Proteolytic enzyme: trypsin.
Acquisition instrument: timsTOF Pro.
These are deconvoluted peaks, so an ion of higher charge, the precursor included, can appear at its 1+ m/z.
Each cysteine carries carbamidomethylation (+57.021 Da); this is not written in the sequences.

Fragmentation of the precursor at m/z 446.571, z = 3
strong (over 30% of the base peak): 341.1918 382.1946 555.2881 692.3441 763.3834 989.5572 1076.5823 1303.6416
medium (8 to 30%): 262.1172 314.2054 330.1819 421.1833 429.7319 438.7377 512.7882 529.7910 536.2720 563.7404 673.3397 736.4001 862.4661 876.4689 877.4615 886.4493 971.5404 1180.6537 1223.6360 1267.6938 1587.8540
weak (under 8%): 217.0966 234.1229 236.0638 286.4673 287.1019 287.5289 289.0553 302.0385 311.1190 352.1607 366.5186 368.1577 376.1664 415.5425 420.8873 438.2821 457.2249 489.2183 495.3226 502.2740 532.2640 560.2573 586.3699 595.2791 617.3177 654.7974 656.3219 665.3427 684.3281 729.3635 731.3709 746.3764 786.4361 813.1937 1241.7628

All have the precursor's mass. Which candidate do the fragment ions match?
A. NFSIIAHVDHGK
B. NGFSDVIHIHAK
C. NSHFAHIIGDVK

Option A.

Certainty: secure
Marked peaks: y3 (341.1918), y5 (555.2881), y6 (692.3441), y7 (763.3834), y7++ (382.1946), y8 (876.4689), y8++ (438.7377), y9 (989.5572), y10 (1076.5823), b2 (262.1172), y8-H2O++ (429.7319), y9-H2O (971.5404), y10-H2O++ (529.7910), a2 (234.1229), internal SII (314.2054), internal HVD (352.1607), internal HVDH (489.2183)